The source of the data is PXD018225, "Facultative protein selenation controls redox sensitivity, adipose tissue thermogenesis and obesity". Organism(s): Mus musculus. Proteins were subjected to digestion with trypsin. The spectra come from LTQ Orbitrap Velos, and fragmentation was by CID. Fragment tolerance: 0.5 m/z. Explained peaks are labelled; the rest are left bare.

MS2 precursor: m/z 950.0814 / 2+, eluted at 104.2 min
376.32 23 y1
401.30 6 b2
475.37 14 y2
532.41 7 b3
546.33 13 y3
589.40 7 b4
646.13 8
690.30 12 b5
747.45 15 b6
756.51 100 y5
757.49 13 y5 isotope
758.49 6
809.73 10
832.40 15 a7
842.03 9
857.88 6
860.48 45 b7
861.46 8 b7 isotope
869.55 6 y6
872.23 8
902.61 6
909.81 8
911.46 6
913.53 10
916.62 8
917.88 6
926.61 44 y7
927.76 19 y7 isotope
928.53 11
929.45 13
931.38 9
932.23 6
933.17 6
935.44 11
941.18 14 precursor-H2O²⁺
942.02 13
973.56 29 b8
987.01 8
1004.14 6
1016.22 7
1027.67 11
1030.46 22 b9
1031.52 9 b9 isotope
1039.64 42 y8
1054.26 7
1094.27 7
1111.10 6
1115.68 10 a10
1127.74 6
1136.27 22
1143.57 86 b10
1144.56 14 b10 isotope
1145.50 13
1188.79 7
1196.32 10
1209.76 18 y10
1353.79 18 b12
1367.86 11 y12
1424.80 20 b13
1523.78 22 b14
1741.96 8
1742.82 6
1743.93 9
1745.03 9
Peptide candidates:
* [TMT6plex]-GNMGTGILGLPLAVK[TMT6plex] [99%]
Mods: a TMT 6/10/11-plex tag on the N-terminus and a TMT 6/10/11-plex tag on K15
Precursor mass error: +2.8 ppm
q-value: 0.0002
Order not fixed by the main ion series: G1-N2, P11-L12